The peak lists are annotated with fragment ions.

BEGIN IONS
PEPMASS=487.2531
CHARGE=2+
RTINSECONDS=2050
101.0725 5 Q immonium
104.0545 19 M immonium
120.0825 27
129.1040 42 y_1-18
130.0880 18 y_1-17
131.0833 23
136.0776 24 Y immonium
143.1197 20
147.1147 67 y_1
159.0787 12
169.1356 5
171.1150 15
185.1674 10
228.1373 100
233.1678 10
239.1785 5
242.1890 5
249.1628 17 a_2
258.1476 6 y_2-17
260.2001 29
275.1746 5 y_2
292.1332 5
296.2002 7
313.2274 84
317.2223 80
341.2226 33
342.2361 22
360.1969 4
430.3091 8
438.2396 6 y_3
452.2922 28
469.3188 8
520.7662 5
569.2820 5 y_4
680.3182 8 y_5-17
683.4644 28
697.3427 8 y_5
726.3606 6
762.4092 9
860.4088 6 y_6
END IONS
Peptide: LYQMYQK
How sure: firm
Not ruled out: none close
Modified residues: none
Molecular formula: C45H68N10O12S
Precursor mass error: +18.2 ppm
Explained intensity: 29%
Bonds covered: 6 of 6
Species: Carnobacterium maltaromaticum
Neutral mass: 972.492 Da
Order not shown by the fragments: none

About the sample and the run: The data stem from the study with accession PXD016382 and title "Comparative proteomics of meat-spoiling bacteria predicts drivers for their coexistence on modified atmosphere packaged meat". Experimental condition: material: bacterial cells; medium: meat simulation medium; time: exponential growth phase. Digestion protease: trypsin. The instrument was Q Exactive HF-X, and the fragmentation method was HCD.